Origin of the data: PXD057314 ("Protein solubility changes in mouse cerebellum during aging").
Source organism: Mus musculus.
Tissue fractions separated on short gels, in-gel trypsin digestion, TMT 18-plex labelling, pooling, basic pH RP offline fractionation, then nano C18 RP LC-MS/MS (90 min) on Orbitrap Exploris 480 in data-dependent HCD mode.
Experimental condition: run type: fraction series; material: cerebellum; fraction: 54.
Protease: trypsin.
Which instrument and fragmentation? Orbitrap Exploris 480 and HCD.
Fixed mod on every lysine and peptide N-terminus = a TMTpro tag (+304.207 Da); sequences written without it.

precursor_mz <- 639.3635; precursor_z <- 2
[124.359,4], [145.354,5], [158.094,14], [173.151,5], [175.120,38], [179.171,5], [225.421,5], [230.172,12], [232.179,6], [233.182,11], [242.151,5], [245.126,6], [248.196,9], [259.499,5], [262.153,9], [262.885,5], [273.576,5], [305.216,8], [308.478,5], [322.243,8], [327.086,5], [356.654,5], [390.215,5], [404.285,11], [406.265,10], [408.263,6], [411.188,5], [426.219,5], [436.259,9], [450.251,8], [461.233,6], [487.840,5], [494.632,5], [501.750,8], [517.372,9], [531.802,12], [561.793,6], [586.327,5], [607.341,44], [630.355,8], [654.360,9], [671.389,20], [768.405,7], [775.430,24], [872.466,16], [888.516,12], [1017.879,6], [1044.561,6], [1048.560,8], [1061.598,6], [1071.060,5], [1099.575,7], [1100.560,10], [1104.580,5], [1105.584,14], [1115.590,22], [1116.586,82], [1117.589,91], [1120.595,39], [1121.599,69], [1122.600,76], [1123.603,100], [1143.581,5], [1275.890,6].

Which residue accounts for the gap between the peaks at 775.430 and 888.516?
The difference is 113.086, which corresponds to leucine or isoleucine (L/I), residue mass 113.084.

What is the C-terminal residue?
That is arginine (R).

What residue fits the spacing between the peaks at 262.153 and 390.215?
Delta = 128.062; match: glutamine (Q) (residue mass 128.059).

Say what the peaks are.
607.341	b3
175.120	y1
775.430	b5
671.389	y6
872.466	y8
158.094	y1-17
888.516	b6
406.265	b1
262.153	y2
654.360	y6-17
630.355	parent-18(2+)
305.216	cleaved tag
768.405	y7-17
245.126	y2-17
390.215	y3

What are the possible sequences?
TSNPALQSR 0.99

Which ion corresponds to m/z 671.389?
The ion y6 accounts for m/z 671.389: the last 6 residues (PALQSR), charge 1+.